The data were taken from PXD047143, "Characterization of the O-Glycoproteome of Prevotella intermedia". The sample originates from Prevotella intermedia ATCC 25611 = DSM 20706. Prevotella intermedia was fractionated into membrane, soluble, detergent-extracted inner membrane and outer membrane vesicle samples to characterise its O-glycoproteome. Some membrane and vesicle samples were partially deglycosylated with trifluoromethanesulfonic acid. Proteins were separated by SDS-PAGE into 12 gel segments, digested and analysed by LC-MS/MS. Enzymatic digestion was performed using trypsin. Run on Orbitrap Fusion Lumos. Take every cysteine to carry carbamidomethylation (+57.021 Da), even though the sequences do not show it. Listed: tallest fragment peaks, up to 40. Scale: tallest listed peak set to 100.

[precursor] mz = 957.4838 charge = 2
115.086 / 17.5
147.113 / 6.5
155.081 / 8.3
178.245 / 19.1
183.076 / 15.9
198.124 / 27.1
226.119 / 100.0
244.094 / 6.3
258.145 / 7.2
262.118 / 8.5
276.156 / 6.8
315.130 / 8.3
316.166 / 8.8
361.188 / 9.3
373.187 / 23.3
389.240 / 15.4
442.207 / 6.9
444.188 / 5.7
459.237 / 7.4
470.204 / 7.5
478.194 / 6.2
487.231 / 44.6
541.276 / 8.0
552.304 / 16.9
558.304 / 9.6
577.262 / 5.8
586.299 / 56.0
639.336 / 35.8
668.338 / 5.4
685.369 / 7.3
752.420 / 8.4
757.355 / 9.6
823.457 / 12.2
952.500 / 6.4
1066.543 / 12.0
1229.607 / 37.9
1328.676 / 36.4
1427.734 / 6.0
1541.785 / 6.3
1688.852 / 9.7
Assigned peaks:
| m/z | ion |
|---|---|
| 147.113 | y1+ +K |
| 276.156 | y2+ +E |
| 389.240 | y3+ +L |
| 552.304 | y4+ +Y |
| 639.336 | y5+ +S |
| 752.420 | y6+ +I |
| 823.457 | y7+ +A |
| 952.500 | y8+ +E |
| 1066.543 | y9+ +N |
| 1229.607 | y10+ +Y |
| 1328.676 | y11+ +V |
| 1427.734 | y12+ +V |
| 1541.785 | y13+ +N |
| 1688.852 | y14+ +F |
| 226.119 | b2+ +[Delta:H(2)C(2)]-AQ |
| 373.187 | b3+ +F |
| 487.231 | b4+ +N |
| 586.299 | b5+ +V |
| 685.369 | b6+ +V |
| 258.145 | y2-H2O+ |
| 470.204 | b4-NH3+ |
| 668.338 | b6-NH3+ |
| 198.124 | a2+ |
| 459.237 | a4+ |
| 558.304 | a5+ |
| 244.094 | internal NE |
| 262.118 | internal FN |
| 315.130 | internal NEA |
| 361.188 | internal FNV |
| 478.194 | internal YNEA |
Assignment: [Delta:H(2)C(2)]-AQFNVVYNEAISYLEK
Match confidence: 0.85
Next best: something else, 0.15
Mods: an acetaldehyde adduct on the N-terminus
Calculated monoisotopic mass: 1912.9571 Da
Mass error: -2.1 ppm
Share of listed intensity explained: 84%
Backbone bonds with an ion: 14 of 15
Neutral mass: 1912.953 Da
Order taken from the database: A1-Q2